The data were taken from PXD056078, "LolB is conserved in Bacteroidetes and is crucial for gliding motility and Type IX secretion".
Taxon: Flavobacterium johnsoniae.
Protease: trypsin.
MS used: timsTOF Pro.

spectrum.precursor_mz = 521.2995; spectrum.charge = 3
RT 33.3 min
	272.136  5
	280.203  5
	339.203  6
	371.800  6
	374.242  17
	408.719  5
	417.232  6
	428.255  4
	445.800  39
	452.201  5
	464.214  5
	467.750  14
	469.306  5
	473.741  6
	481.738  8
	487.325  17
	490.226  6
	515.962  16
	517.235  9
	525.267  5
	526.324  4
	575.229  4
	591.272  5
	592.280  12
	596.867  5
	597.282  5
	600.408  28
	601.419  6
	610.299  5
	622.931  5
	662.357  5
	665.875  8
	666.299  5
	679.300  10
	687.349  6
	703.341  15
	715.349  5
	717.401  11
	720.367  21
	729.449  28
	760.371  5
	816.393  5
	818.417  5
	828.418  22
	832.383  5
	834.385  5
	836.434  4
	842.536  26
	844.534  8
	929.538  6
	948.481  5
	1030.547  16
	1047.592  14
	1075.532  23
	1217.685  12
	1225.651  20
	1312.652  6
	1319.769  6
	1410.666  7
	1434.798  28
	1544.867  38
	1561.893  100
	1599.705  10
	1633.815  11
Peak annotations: precursor = 1561.893 | y6 = 600.408 | y7 = 729.449 | y8 = 842.536 | b6 = 720.367 | y4 = 374.242 | y5 = 487.325 | b6-NH3 = 703.341 | b5 = 592.280 | y13 2+ = 717.401 | b4-H2O = 517.235 | y12 = 1319.769 | b7 2+ = 417.232 | int(LEIL) = 469.306 | b7-NH3 2+ = 408.719
Peptide: KNEYGKLEILGIGK [very strong]
Mods: none; Precursor error: -7.0 ppm; Matched intensity: 40%; Protein: Cell division protein FtsA (ftsA, A0A1M5FU04); Location: 24-37; Protein's organism: Flavobacterium johnsoniae; Neutral mass: 1560.877 Da; Order not shown by the fragments: E3-G5, G11-K14